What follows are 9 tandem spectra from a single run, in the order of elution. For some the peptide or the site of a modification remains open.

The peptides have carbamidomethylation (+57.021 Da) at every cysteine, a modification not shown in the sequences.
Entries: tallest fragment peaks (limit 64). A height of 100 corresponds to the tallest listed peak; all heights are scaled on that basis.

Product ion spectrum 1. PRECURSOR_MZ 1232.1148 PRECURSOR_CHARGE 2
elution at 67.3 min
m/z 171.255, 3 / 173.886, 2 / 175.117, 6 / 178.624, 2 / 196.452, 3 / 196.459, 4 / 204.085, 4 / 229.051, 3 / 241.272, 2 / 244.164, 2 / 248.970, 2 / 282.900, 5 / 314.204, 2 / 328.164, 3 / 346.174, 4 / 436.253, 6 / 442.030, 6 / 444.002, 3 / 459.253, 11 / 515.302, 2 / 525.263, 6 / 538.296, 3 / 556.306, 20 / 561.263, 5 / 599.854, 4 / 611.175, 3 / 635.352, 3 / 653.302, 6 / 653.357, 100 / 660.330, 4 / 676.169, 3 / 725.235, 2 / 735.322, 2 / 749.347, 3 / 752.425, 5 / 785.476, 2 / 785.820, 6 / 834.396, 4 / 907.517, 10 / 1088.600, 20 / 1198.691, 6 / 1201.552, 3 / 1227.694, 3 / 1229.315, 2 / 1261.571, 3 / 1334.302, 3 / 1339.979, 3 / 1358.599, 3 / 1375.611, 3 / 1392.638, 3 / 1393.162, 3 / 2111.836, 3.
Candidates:
1. SSPFTSQVNANQNPPAAVPPPQSK	0.90
Monoisotopic mass: 2462.2190 Da
Precursor mass error: -1.6 ppm
Backbone bonds with an ion: 8 of 23
Fragment assignments:
m/z 171.255, 3 ? / 173.886, 2 ? / 175.117, 6 ? / 178.624, 2 ? / 196.452, 3 ? / 196.459, 4 ? / 204.085, 4 ? / 229.051, 3 ? / 241.272, 2 ? / 244.164, 2 ? / 248.970, 2 ? / 282.900, 5 ? / 314.204, 2 ? / 328.164, 3 internal PFT-H2O / 346.174, 4 internal PFT / 436.253, 6 internal PPAAV / 442.030, 6 ? / 444.002, 3 ? / 459.253, 11 y4+ / 515.302, 2 ? / 525.263, 6 ? / 538.296, 3 y5-H2O+ / 556.306, 20 y5+ / 561.263, 5 internal PFTSQ / 599.854, 4 ? / 611.175, 3 ? / 635.352, 3 y6-H2O+ / 653.302, 6 ? / 653.357, 100 y6+ / 660.330, 4 internal PFTSQV / 676.169, 3 ? / 725.235, 2 ? / 735.322, 2 b7+ / 749.347, 3 ? / 752.425, 5 y7+ / 785.476, 2 ? / 785.820, 6 ? / 834.396, 4 b8+ / 907.517, 10 ? / 1088.600, 20 y11+ / 1198.691, 6 ? / 1201.552, 3 ? / 1227.694, 3 ? / 1229.315, 2 ? / 1261.571, 3 b12+ / 1334.302, 3 ? / 1339.979, 3 ? / 1358.599, 3 b13-NH3+ / 1375.611, 3 b13+ / 1392.638, 3 ? / 1393.162, 3 ? / 2111.836, 3 ?.

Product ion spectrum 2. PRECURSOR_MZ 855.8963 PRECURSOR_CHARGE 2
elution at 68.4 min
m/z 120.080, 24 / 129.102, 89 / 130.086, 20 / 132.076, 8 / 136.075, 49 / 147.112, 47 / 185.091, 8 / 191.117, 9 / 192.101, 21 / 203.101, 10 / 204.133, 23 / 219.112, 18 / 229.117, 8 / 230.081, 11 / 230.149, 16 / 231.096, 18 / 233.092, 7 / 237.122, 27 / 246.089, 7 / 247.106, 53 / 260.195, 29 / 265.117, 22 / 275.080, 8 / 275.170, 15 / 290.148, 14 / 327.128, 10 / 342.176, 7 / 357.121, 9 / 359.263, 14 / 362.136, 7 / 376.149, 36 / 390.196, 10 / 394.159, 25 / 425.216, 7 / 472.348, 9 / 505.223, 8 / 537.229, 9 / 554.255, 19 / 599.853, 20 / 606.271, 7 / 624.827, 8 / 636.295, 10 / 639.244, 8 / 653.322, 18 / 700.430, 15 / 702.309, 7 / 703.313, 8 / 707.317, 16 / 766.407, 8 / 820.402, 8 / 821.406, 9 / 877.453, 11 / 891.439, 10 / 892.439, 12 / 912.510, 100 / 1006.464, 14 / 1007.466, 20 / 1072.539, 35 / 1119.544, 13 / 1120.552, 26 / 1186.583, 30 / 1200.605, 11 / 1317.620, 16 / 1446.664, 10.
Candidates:
1. YTEMNCPDNNLVIK	0.99
Monoisotopic mass: 1709.7753 Da
Precursor mass error: +1.6 ppm
Backbone bonds with an ion: 10 of 13
Fragment assignments:
m/z 120.080, 24 ? / 129.102, 89 y1-H2O+ / 130.086, 20 y1-NH3+ / 132.076, 8 ? / 136.075, 49 immonium Y / 147.112, 47 y1+ / 185.091, 8 ? / 191.117, 9 ? / 192.101, 21 ? / 203.101, 10 internal TE-CO / 204.133, 23 ? / 219.112, 18 ? / 229.117, 8 ? / 230.081, 11 ? / 230.149, 16 ? / 231.096, 18 internal TE / 233.092, 7 ? / 237.122, 27 a2+ / 246.089, 7 internal MN / 247.106, 53 b2-H2O+ / 260.195, 29 y2+ / 265.117, 22 b2+ / 275.080, 8 internal NC / 275.170, 15 ? / 290.148, 14 ? / 327.128, 10 internal PDN / 342.176, 7 internal NNL / 357.121, 9 ? / 359.263, 14 y3+ / 362.136, 7 internal TEM / 376.149, 36 b3-H2O+ / 390.196, 10 ? / 394.159, 25 b3+ / 425.216, 7 ? / 472.348, 9 y4+ / 505.223, 8 ? / 537.229, 9 ? / 554.255, 19 internal PDNNL / 599.853, 20 ? / 606.271, 7 ? / 624.827, 8 ? / 636.295, 10 ? / 639.244, 8 b5+ / 653.322, 18 internal PDNNLV / 700.430, 15 y6+ / 702.309, 7 ? / 703.313, 8 ? / 707.317, 16 ? / 766.407, 8 ? / 820.402, 8 ? / 821.406, 9 ? / 877.453, 11 ? / 891.439, 10 ? / 892.439, 12 ? / 912.510, 100 y8+ / 1006.464, 14 ? / 1007.466, 20 ? / 1072.539, 35 y9+ / 1119.544, 13 ? / 1120.552, 26 ? / 1186.583, 30 y10+ / 1200.605, 11 ? / 1317.620, 16 y11+ / 1446.664, 10 y12+.

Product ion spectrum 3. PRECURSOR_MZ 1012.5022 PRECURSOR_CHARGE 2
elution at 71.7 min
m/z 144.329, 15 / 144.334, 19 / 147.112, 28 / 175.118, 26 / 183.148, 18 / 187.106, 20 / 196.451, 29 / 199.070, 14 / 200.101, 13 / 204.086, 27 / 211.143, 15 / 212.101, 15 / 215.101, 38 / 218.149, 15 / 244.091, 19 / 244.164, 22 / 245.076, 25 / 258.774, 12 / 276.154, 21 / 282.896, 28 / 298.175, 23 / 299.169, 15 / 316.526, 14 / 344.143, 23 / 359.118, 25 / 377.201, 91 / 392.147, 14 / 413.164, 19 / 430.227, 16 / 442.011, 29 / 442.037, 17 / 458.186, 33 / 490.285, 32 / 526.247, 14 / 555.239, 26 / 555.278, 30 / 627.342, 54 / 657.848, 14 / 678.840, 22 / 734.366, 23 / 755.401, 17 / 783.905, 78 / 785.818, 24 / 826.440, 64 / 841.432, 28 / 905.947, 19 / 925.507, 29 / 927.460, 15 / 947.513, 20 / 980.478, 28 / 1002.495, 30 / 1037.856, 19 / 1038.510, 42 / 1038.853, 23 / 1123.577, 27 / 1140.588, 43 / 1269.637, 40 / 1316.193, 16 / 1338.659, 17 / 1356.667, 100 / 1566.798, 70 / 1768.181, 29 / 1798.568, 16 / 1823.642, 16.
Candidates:
1. VDENPLSEQSVAQHITEK	0.99
Monoisotopic mass: 2022.9858 Da
Precursor mass error: +2.0 ppm
Backbone bonds with an ion: 15 of 17
Fragment assignments:
m/z 144.329, 15 ? / 144.334, 19 ? / 147.112, 28 y1+ / 175.118, 26 ? / 183.148, 18 internal PL-CO / 187.106, 20 a2+ / 196.451, 29 ? / 199.070, 14 ? / 200.101, 13 internal AQ / 204.086, 27 ? / 211.143, 15 internal PL / 212.101, 15 internal NP / 215.101, 38 b2+ / 218.149, 15 ? / 244.091, 19 internal EN / 244.164, 22 ? / 245.076, 25 internal DE / 258.774, 12 ? / 276.154, 21 y2+ / 282.896, 28 ? / 298.175, 23 internal PLS / 299.169, 15 internal VAQ / 316.526, 14 ? / 344.143, 23 b3+ / 359.118, 25 internal DEN / 377.201, 91 y3+ / 392.147, 14 ? / 413.164, 19 ? / 430.227, 16 ? / 442.011, 29 ? / 442.037, 17 ? / 458.186, 33 b4+ / 490.285, 32 y4+ / 526.247, 14 ? / 555.239, 26 b5+ / 555.278, 30 internal PLSEQ / 627.342, 54 y5+ / 657.848, 14 ? / 678.840, 22 y12++ / 734.366, 23 ? / 755.401, 17 y6+ / 783.905, 78 y14++ / 785.818, 24 ? / 826.440, 64 y7+ / 841.432, 28 ? / 905.947, 19 ? / 925.507, 29 y8+ / 927.460, 15 ? / 947.513, 20 ? / 980.478, 28 ? / 1002.495, 30 ? / 1037.856, 19 ? / 1038.510, 42 ? / 1038.853, 23 ? / 1123.577, 27 y10-NH3+ / 1140.588, 43 y10+ / 1269.637, 40 y11+ / 1316.193, 16 ? / 1338.659, 17 y12-H2O+ / 1356.667, 100 y12+ / 1566.798, 70 y14+ / 1768.181, 29 ? / 1798.568, 16 ? / 1823.642, 16 ?.

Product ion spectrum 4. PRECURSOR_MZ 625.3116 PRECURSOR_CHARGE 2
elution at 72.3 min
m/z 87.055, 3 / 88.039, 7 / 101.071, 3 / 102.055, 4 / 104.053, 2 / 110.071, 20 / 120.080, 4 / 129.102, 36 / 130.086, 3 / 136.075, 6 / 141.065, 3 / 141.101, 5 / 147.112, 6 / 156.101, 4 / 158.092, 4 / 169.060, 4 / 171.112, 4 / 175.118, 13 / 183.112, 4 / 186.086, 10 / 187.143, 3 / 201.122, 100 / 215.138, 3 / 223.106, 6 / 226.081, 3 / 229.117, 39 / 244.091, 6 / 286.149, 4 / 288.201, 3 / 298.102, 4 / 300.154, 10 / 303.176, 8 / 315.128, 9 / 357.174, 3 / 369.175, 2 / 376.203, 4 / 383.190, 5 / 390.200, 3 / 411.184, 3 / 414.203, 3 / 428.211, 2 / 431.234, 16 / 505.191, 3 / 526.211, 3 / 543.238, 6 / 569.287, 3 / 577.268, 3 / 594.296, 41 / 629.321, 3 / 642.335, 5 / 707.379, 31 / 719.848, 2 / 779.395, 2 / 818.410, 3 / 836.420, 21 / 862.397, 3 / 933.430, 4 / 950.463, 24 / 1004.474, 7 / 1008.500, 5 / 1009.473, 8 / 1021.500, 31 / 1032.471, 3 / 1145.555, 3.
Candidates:
1. AASPSYIQEQR	0.70
2. something unlisted	0.30
Fragment assignments:
m/z 87.055, 3 ? / 88.039, 7 ? / 101.071, 3 immonium Q / 102.055, 4 immonium E / 104.053, 2 ? / 110.071, 20 ? / 120.080, 4 ? / 129.102, 36 ? / 130.086, 3 ? / 136.075, 6 immonium Y / 141.065, 3 ? / 141.101, 5 ? / 147.112, 6 ? / 156.101, 4 ? / 158.092, 4 y1-NH3+ / 169.060, 4 ? / 171.112, 4 ? / 175.118, 13 y1+ / 183.112, 4 ? / 186.086, 10 ? / 187.143, 3 ? / 201.122, 100 ? / 215.138, 3 ? / 223.106, 6 ? / 226.081, 3 ? / 229.117, 39 ? / 244.091, 6 ? / 286.149, 4 y2-NH3+ / 288.201, 3 ? / 298.102, 4 ? / 300.154, 10 ? / 303.176, 8 y2+ / 315.128, 9 ? / 357.174, 3 ? / 369.175, 2 ? / 376.203, 4 ? / 383.190, 5 ? / 390.200, 3 ? / 411.184, 3 ? / 414.203, 3 b5+ / 428.211, 2 ? / 431.234, 16 ? / 505.191, 3 ? / 526.211, 3 ? / 543.238, 6 ? / 569.287, 3 ? / 577.268, 3 b6+ / 594.296, 41 ? / 629.321, 3 ? / 642.335, 5 ? / 707.379, 31 ? / 719.848, 2 ? / 779.395, 2 ? / 818.410, 3 b8+ / 836.420, 21 y6+ / 862.397, 3 ? / 933.430, 4 ? / 950.463, 24 ? / 1004.474, 7 ? / 1008.500, 5 ? / 1009.473, 8 ? / 1021.500, 31 ? / 1032.471, 3 ? / 1145.555, 3 ?.

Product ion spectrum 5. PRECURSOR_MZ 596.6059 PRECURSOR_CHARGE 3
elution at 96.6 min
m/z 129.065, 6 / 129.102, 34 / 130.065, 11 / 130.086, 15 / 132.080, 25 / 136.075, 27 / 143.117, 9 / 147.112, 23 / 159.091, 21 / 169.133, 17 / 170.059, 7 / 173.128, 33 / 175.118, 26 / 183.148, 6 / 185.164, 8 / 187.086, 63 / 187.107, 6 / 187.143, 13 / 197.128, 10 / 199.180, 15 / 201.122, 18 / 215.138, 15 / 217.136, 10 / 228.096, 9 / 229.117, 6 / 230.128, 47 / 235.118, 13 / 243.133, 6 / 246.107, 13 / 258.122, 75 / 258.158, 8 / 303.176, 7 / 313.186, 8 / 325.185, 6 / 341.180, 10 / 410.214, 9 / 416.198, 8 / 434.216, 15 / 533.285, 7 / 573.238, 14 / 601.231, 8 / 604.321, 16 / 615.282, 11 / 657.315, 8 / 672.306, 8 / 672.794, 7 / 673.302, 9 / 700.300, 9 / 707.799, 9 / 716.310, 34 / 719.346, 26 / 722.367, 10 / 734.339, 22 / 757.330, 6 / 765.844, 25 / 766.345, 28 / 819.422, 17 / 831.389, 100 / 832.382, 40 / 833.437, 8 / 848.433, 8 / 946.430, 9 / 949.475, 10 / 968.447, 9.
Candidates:
1. AWVSDFNHPHYMAGR	0.99
Monoisotopic mass: 1786.7998 Da
Precursor mass error: -2.2 ppm
Backbone bonds with an ion: 10 of 14
Fragment assignments:
m/z 129.065, 6 internal AG / 129.102, 34 ? / 130.065, 11 ? / 130.086, 15 ? / 132.080, 25 ? / 136.075, 27 immonium Y / 143.117, 9 ? / 147.112, 23 ? / 159.091, 21 immonium W / 169.133, 17 ? / 170.059, 7 ? / 173.128, 33 ? / 175.118, 26 y1+ / 183.148, 6 ? / 185.164, 8 ? / 187.086, 63 ? / 187.107, 6 internal VS / 187.143, 13 ? / 197.128, 10 ? / 199.180, 15 ? / 201.122, 18 ? / 215.138, 15 ? / 217.136, 10 ? / 228.096, 9 ? / 229.117, 6 ? / 230.128, 47 a2+ / 235.118, 13 internal HP / 243.133, 6 ? / 246.107, 13 ? / 258.122, 75 b2+ / 258.158, 8 ? / 303.176, 7 y3+ / 313.186, 8 ? / 325.185, 6 ? / 341.180, 10 ? / 410.214, 9 ? / 416.198, 8 y7++ / 434.216, 15 y4+ / 533.285, 7 ? / 573.238, 14 ? / 601.231, 8 ? / 604.321, 16 ? / 615.282, 11 y10++ / 657.315, 8 ? / 672.306, 8 ? / 672.794, 7 y11++ / 673.302, 9 ? / 700.300, 9 ? / 707.799, 9 y12-NH3++ / 716.310, 34 y12++ / 719.346, 26 ? / 722.367, 10 ? / 734.339, 22 y6+ / 757.330, 6 y13-NH3++ / 765.844, 25 y13++ / 766.345, 28 y13++ isotope / 819.422, 17 ? / 831.389, 100 y7+ / 832.382, 40 ? / 833.437, 8 ? / 848.433, 8 ? / 946.430, 9 ? / 949.475, 10 ? / 968.447, 9 y8+.
Apparently also in the isolation window: SGTLLDAVVCR, charge 2, m/z 595.81; its peaks: b3+ 246.107, y4+ 533.285, y5+ 604.321, y6+ 719.346

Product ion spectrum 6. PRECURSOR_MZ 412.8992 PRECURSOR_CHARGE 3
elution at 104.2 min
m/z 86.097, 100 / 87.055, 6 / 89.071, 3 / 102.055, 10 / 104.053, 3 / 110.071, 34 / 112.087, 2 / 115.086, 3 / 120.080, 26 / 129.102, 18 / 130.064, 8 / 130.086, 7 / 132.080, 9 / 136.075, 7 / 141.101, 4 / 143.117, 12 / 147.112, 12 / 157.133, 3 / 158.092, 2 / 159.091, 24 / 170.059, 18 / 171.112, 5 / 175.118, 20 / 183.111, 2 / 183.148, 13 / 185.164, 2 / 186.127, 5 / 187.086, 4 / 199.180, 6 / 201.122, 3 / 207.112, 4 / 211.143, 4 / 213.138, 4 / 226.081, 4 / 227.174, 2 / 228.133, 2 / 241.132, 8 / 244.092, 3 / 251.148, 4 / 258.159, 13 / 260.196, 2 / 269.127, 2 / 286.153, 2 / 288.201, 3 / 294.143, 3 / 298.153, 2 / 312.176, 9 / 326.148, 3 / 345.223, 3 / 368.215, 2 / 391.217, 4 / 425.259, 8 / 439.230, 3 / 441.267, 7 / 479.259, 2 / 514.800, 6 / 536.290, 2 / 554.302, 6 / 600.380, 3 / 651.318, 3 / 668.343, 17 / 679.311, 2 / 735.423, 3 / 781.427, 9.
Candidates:
1. WVGLLNELHR	0.99
Monoisotopic mass: 1235.6775 Da
Precursor mass error: -1.4 ppm
Backbone bonds with an ion: 7 of 9
Fragment assignments:
m/z 86.097, 100 immonium L/I / 87.055, 6 immonium N / 89.071, 3 ? / 102.055, 10 immonium E / 104.053, 3 ? / 110.071, 34 immonium H / 112.087, 2 immonium R-NH3 / 115.086, 3 ? / 120.080, 26 ? / 129.102, 18 ? / 130.064, 8 ? / 130.086, 7 ? / 132.080, 9 ? / 136.075, 7 ? / 141.101, 4 ? / 143.117, 12 internal GL-CO / 147.112, 12 ? / 157.133, 3 ? / 158.092, 2 y1-NH3+ / 159.091, 24 immonium W / 170.059, 18 ? / 171.112, 5 internal GL / 175.118, 20 y1+ / 183.111, 2 ? / 183.148, 13 ? / 185.164, 2 ? / 186.127, 5 ? / 187.086, 4 ? / 199.180, 6 internal LL-CO / 201.122, 3 ? / 207.112, 4 ? / 211.143, 4 ? / 213.138, 4 ? / 226.081, 4 internal NE-H2O / 227.174, 2 internal LL / 228.133, 2 internal LN / 241.132, 8 ? / 244.092, 3 internal NE / 251.148, 4 internal LH / 258.159, 13 a2+ / 260.196, 2 ? / 269.127, 2 ? / 286.153, 2 b2+ / 288.201, 3 ? / 294.143, 3 ? / 298.153, 2 ? / 312.176, 9 y2+ / 326.148, 3 ? / 345.223, 3 ? / 368.215, 2 ? / 391.217, 4 y6++ / 425.259, 8 y3+ / 439.230, 3 ? / 441.267, 7 ? / 479.259, 2 ? / 514.800, 6 ? / 536.290, 2 y4-H2O+ / 554.302, 6 y4+ / 600.380, 3 ? / 651.318, 3 y5-NH3+ / 668.343, 17 y5+ / 679.311, 2 ? / 735.423, 3 ? / 781.427, 9 y6+.

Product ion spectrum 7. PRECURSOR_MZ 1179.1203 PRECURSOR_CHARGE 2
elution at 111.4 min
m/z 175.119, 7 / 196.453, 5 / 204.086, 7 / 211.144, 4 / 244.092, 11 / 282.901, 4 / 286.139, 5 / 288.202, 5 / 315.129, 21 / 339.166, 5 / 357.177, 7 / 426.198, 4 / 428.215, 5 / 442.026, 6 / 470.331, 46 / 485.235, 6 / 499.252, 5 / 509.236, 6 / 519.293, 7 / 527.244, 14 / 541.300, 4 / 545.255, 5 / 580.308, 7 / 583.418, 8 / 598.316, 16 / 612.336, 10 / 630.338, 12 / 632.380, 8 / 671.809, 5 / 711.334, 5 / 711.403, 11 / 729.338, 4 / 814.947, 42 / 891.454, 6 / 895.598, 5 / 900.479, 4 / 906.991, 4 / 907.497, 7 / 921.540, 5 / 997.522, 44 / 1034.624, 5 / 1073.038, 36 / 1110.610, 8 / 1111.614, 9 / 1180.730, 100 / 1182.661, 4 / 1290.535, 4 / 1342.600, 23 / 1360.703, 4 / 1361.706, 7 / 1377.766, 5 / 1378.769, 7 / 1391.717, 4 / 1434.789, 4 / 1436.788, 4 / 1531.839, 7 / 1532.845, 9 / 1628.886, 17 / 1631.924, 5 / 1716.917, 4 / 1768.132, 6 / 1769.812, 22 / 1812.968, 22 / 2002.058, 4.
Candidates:
1. TPSASTPSPPGPVAIPGGGVPLNMR	0.99
Monoisotopic mass: 2356.2209 Da
Precursor mass error: +2.2 ppm
Backbone bonds with an ion: 12 of 24
Fragment assignments:
m/z 175.119, 7 y1+ / 196.453, 5 ? / 204.086, 7 ? / 211.144, 4 ? / 244.092, 11 ? / 282.901, 4 ? / 286.139, 5 b3+ / 288.202, 5 ? / 315.129, 21 ? / 339.166, 5 b4-H2O+ / 357.177, 7 b4+ / 426.198, 4 b5-H2O+ / 428.215, 5 ? / 442.026, 6 ? / 470.331, 46 ? / 485.235, 6 ? / 499.252, 5 ? / 509.236, 6 ? / 519.293, 7 internal PPGPVA / 527.244, 14 b6-H2O+ / 541.300, 4 ? / 545.255, 5 b6+ / 580.308, 7 ? / 583.418, 8 ? / 598.316, 16 ? / 612.336, 10 ? / 630.338, 12 y5+ / 632.380, 8 ? / 671.809, 5 ? / 711.334, 5 b8-H2O+ / 711.403, 11 ? / 729.338, 4 b8+ / 814.947, 42 y17++ / 891.454, 6 ? / 895.598, 5 ? / 900.479, 4 y9+ / 906.991, 4 y19++ / 907.497, 7 y19++ isotope / 921.540, 5 ? / 997.522, 44 y10+ / 1034.624, 5 ? / 1073.038, 36 ? / 1110.610, 8 y11+ / 1111.614, 9 y11+ isotope / 1180.730, 100 ? / 1182.661, 4 ? / 1290.535, 4 ? / 1342.600, 23 ? / 1360.703, 4 b15+ / 1361.706, 7 ? / 1377.766, 5 y14+ / 1378.769, 7 y14+ isotope / 1391.717, 4 ? / 1434.789, 4 y15+ / 1436.788, 4 ? / 1531.839, 7 y16+ / 1532.845, 9 y16+ isotope / 1628.886, 17 y17+ / 1631.924, 5 ? / 1716.917, 4 ? / 1768.132, 6 ? / 1769.812, 22 ? / 1812.968, 22 y19+ / 2002.058, 4 ?.

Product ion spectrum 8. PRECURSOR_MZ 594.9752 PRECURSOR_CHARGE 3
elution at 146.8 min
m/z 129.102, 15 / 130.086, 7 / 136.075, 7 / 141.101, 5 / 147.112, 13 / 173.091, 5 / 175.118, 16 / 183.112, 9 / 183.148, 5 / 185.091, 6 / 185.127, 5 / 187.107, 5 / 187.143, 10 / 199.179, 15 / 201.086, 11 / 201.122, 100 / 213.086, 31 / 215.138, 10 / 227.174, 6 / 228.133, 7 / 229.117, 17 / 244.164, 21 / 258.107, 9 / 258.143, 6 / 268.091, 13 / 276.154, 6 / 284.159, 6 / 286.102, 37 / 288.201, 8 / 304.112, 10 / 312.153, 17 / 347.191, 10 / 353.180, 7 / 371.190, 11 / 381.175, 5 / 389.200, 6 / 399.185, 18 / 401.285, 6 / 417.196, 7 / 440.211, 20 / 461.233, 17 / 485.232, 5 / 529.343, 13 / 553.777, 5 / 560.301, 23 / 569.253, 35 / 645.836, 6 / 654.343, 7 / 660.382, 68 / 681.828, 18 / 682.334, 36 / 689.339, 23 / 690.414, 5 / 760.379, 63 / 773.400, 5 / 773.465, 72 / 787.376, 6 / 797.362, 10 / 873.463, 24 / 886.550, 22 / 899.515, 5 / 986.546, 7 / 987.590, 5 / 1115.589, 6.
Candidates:
1. DLPDVQELIAEVNAEK	0.99
Monoisotopic mass: 1781.9047 Da
Precursor mass error: -0.5 ppm
Backbone bonds with an ion: 11 of 15
Fragment assignments:
m/z 129.102, 15 y1-H2O+ / 130.086, 7 y1-NH3+ / 136.075, 7 ? / 141.101, 5 ? / 147.112, 13 y1+ / 173.091, 5 ? / 175.118, 16 ? / 183.112, 9 ? / 183.148, 5 ? / 185.091, 6 ? / 185.127, 5 ? / 187.107, 5 ? / 187.143, 10 ? / 199.179, 15 ? / 201.086, 11 ? / 201.122, 100 a2+ / 213.086, 31 ? / 215.138, 10 ? / 227.174, 6 ? / 228.133, 7 ? / 229.117, 17 b2+ / 244.164, 21 ? / 258.107, 9 ? / 258.143, 6 y2-H2O+ / 268.091, 13 ? / 276.154, 6 y2+ / 284.159, 6 ? / 286.102, 37 ? / 288.201, 8 ? / 304.112, 10 ? / 312.153, 17 internal PDV / 347.191, 10 y3+ / 353.180, 7 internal QEL-H2O / 371.190, 11 internal QEL / 381.175, 5 ? / 389.200, 6 ? / 399.185, 18 ? / 401.285, 6 ? / 417.196, 7 ? / 440.211, 20 internal PDVQ / 461.233, 17 y4+ / 485.232, 5 ? / 529.343, 13 ? / 553.777, 5 ? / 560.301, 23 y5+ / 569.253, 35 internal PDVQE / 645.836, 6 ? / 654.343, 7 ? / 660.382, 68 ? / 681.828, 18 ? / 682.334, 36 internal PDVQEL / 689.339, 23 y6+ / 690.414, 5 ? / 760.379, 63 y7+ / 773.400, 5 ? / 773.465, 72 ? / 787.376, 6 ? / 797.362, 10 b7+ / 873.463, 24 y8+ / 886.550, 22 ? / 899.515, 5 ? / 986.546, 7 y9+ / 987.590, 5 ? / 1115.589, 6 y10+.

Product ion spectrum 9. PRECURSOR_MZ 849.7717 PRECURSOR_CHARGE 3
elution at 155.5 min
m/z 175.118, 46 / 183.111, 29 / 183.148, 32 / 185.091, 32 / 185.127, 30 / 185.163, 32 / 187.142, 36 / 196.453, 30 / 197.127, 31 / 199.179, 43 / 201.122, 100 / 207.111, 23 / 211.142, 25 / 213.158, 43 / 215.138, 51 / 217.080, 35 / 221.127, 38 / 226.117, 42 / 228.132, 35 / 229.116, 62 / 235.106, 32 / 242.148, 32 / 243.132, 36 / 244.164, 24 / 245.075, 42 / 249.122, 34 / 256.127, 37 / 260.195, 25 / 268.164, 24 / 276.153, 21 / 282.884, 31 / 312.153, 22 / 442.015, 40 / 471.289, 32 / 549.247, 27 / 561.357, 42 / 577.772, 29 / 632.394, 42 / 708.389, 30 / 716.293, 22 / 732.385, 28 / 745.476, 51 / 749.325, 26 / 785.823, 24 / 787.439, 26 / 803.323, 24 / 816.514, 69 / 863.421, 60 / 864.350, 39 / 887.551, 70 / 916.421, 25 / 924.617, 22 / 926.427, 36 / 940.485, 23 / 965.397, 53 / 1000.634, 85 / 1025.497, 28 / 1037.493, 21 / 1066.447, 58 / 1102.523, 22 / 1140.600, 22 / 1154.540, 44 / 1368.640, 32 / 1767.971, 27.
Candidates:
1. TDICQGQLGDCWLLAAIASLTLK	0.90
Monoisotopic mass: 2546.2873 Da
Precursor mass error: +2.3 ppm
Backbone bonds with an ion: 10 of 22
Fragment assignments:
m/z 175.118, 46 ? / 183.111, 29 ? / 183.148, 32 ? / 185.091, 32 ? / 185.127, 30 ? / 185.163, 32 ? / 187.142, 36 ? / 196.453, 30 ? / 197.127, 31 ? / 199.179, 43 ? / 201.122, 100 ? / 207.111, 23 ? / 211.142, 25 ? / 213.158, 43 ? / 215.138, 51 ? / 217.080, 35 b2+ / 221.127, 38 ? / 226.117, 42 ? / 228.132, 35 ? / 229.116, 62 ? / 235.106, 32 ? / 242.148, 32 ? / 243.132, 36 ? / 244.164, 24 ? / 245.075, 42 ? / 249.122, 34 ? / 256.127, 37 ? / 260.195, 25 y2+ / 268.164, 24 ? / 276.153, 21 ? / 282.884, 31 ? / 312.153, 22 b3-H2O+ / 442.015, 40 ? / 471.289, 32 ? / 549.247, 27 ? / 561.357, 42 y5+ / 577.772, 29 ? / 632.394, 42 y6+ / 708.389, 30 ? / 716.293, 22 ? / 732.385, 28 ? / 745.476, 51 y7+ / 749.325, 26 ? / 785.823, 24 ? / 787.439, 26 ? / 803.323, 24 b7+ / 816.514, 69 y8+ / 863.421, 60 ? / 864.350, 39 ? / 887.551, 70 y9+ / 916.421, 25 b8+ / 924.617, 22 ? / 926.427, 36 ? / 940.485, 23 ? / 965.397, 53 ? / 1000.634, 85 y10+ / 1025.497, 28 ? / 1037.493, 21 ? / 1066.447, 58 ? / 1102.523, 22 ? / 1140.600, 22 ? / 1154.540, 44 ? / 1368.640, 32 ? / 1767.971, 27 ?.

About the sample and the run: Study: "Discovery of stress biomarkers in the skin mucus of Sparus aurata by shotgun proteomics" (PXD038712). The biological material was derived from Sparus aurata. Recorded for this sample: material: skin mucus; treatment: hypoxia. Digested with trypsin. Recorded on Q Exactive.